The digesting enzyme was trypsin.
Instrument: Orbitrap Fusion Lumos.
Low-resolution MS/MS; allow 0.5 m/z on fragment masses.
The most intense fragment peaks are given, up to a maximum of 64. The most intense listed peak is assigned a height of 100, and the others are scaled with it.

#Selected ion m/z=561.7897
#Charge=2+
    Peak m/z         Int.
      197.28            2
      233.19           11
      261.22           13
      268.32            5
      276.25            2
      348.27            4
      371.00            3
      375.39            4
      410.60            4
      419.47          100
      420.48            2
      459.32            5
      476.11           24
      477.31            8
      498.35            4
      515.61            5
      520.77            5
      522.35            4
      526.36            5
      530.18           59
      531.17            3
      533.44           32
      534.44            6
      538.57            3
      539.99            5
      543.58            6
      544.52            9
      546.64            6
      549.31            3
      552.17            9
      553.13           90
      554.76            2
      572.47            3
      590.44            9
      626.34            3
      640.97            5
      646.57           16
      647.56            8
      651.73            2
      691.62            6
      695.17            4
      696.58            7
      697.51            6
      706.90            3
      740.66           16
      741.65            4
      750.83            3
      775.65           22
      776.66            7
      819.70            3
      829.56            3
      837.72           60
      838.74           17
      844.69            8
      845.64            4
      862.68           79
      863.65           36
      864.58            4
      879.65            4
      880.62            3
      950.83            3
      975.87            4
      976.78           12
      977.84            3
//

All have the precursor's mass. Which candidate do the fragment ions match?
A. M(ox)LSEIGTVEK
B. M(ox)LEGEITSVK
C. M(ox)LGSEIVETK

A, namely M(ox)LSEIGTVEK.

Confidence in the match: firm
Fragment assignments: {"233.19": "a2", "261.22": "b2", "276.25": "y2", "348.27": "b3", "375.39": "y3", "533.44": "y5", "534.44": "y5 iso1", "553.13": "p-H2O^2", "572.47": "b5-H2O", "590.44": "b5", "646.57": "y6", "775.65": "y7", "776.66": "y7 iso1", "829.56": "b8-H2O", "844.69": "y8-H2O", "862.68": "y8", "863.65": "y8 iso1", "976.78": "b9", "977.84": "b9 iso1"}